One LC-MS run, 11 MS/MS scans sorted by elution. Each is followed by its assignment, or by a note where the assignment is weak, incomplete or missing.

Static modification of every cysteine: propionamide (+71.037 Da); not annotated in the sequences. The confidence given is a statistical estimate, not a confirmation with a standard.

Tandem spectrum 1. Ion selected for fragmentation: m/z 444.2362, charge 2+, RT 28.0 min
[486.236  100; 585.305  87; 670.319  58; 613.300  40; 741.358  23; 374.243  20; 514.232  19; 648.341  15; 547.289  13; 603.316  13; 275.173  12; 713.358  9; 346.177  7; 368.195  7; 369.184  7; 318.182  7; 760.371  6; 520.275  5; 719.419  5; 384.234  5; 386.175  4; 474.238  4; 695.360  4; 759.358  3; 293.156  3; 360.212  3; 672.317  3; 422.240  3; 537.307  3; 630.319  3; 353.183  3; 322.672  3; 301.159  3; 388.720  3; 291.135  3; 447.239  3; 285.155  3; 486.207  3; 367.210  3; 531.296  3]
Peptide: unknown
Neutral mass: 886.458 Da

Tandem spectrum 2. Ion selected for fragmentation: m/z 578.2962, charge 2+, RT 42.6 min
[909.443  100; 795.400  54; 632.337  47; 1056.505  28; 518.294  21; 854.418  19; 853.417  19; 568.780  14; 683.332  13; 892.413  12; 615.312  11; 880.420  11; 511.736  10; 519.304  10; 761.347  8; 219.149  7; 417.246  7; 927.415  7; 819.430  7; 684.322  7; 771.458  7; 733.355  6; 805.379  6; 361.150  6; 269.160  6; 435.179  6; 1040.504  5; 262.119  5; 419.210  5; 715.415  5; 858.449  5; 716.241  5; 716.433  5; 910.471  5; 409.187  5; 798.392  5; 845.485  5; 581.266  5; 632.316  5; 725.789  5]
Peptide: VFNYNTLER (confidence 0.99)
Error: +5.0 ppm | Matched intensity: 56% | Backbone bonds with an ion: 6 of 8 | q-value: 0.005 | Species: Homo sapiens | Neutral mass: 1154.578 Da
Fragment annotation: 417.246 y3; 518.294 y4; 632.337 y5; 795.400 y6; 909.443 y7; 1056.505 y8; 615.312 y5-NH3; 892.413 y7-NH3; 219.149 a2; 262.119 internal FN

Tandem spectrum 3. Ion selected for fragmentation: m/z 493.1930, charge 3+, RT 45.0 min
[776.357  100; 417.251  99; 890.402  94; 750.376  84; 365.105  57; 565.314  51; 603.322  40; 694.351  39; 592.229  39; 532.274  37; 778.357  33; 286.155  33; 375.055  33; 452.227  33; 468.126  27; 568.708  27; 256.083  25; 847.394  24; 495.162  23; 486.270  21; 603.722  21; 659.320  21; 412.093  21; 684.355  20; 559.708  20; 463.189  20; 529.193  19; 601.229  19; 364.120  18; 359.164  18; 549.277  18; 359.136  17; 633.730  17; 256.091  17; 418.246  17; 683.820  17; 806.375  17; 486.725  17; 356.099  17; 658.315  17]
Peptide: unassigned
Neutral mass: 1476.557 Da

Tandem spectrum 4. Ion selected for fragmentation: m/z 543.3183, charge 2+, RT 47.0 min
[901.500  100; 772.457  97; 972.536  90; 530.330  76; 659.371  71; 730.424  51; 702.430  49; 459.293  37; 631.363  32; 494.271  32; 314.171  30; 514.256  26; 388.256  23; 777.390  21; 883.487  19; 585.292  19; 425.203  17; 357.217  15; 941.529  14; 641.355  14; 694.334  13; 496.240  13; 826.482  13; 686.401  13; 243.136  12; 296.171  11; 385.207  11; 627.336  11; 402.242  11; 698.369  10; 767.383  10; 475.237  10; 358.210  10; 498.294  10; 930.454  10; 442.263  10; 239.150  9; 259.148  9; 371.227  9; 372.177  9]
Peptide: unidentified
Neutral mass: 1084.622 Da

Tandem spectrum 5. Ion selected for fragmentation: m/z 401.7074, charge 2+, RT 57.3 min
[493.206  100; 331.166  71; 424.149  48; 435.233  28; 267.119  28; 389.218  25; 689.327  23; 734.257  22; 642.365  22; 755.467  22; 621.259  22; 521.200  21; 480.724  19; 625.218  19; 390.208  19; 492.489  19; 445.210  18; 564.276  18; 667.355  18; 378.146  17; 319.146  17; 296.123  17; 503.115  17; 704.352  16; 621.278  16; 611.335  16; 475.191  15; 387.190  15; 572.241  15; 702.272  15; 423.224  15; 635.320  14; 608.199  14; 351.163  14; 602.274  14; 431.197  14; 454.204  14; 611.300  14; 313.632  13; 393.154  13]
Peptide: none found
Neutral mass: 801.400 Da

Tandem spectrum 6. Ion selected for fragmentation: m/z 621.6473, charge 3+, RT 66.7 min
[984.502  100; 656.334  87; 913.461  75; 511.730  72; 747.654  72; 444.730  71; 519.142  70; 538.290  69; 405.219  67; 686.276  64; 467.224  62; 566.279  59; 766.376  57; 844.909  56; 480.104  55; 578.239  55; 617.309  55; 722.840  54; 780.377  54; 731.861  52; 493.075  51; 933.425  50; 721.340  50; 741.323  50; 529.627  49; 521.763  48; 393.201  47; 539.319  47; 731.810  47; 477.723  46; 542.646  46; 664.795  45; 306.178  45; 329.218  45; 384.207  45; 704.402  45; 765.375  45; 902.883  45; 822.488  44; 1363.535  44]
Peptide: YGALVNNFAAWDHVSAK (confidence 0.85)
Error: +4.8 ppm | Matched intensity: 20% | Backbone bonds with an ion: 5 of 16 | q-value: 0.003 | Species: Homo sapiens | Neutral mass: 1861.920 Da
Fragment annotation: 656.334 y6; 913.461 y8; 984.502 y9; 566.279 y10++; 405.219 b4; 721.340 b13-H2O++

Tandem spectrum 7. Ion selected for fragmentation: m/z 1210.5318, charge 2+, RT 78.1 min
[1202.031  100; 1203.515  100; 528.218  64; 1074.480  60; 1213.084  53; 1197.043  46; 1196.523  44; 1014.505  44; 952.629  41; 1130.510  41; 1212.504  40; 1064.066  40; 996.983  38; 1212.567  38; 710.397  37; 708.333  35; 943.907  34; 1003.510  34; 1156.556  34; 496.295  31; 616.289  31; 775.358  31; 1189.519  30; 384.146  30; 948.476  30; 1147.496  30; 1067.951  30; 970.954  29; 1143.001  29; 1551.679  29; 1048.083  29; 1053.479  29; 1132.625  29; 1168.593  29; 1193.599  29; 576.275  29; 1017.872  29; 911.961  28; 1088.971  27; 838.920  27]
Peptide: no confident match
Neutral mass: 2419.049 Da

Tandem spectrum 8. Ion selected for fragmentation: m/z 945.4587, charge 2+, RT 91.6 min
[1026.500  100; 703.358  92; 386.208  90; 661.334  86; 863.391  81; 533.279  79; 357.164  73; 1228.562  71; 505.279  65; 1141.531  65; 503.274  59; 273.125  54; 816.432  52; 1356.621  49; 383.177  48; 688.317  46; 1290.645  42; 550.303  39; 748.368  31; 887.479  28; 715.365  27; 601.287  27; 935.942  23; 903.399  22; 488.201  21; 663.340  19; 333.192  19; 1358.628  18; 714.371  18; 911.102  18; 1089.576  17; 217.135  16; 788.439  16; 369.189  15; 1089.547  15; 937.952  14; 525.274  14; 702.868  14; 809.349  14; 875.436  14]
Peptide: LNTGTWQDVDKDWRR (confidence 0.45)
Neutral mass: 1888.903 Da
Fragment annotation: 875.436 y6; 1089.547 y8; 386.208 b4; 1356.621 b12-NH3

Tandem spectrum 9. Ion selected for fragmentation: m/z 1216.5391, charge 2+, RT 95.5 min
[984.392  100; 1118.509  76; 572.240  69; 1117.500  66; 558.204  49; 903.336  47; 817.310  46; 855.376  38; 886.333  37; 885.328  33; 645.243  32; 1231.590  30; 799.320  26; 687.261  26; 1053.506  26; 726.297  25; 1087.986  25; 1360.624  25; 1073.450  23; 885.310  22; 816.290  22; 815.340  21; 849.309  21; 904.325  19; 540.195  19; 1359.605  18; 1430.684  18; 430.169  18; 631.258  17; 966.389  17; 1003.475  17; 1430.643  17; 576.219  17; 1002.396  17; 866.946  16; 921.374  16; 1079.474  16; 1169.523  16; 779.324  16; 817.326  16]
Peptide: no reliable match
Neutral mass: 2431.064 Da

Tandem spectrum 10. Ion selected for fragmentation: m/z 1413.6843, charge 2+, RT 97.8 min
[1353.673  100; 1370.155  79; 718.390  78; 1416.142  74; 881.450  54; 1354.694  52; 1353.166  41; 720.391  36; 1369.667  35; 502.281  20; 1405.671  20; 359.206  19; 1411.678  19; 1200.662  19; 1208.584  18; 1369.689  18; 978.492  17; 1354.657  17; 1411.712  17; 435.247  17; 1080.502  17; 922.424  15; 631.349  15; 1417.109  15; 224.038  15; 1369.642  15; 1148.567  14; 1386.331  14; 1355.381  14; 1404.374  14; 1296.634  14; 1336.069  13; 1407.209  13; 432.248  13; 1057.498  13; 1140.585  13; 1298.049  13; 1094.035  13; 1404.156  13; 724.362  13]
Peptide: unknown
Neutral mass: 2825.354 Da

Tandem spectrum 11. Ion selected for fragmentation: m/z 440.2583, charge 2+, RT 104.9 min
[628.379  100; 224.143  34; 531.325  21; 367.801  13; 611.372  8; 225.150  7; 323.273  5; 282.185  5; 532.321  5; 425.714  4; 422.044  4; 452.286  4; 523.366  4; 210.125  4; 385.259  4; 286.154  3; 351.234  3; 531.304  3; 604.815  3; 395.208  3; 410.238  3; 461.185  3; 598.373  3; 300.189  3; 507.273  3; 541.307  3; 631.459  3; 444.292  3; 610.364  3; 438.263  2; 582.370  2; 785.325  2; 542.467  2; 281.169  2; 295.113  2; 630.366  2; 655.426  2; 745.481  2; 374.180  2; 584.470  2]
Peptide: none found
Neutral mass: 878.502 Da

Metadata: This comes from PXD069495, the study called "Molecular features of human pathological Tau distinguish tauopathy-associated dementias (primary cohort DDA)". The sample was sourced from Homo sapiens. The sample was digested using trypsin. The measurements were made on timsTOF Pro.